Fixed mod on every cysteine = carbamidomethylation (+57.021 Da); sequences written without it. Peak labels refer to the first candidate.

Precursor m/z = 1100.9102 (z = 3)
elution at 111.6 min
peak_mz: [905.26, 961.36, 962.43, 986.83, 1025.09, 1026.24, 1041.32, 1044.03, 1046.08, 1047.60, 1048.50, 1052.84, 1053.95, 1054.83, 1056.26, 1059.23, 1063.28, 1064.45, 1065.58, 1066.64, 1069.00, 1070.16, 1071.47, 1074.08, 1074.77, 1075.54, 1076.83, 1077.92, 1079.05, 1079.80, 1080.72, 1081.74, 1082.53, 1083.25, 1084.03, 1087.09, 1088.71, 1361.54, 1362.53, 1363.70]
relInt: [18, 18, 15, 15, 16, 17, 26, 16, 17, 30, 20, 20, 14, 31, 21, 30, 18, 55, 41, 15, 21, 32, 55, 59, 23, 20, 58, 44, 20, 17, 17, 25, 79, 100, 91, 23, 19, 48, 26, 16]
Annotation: -
Plausible peptides: no confident match

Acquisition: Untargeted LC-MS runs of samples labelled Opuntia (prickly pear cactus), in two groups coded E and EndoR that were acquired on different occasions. Protease used: trypsin. Fragmentation was done with CID. Fragment masses are of low resolution, good to about 0.5 m/z.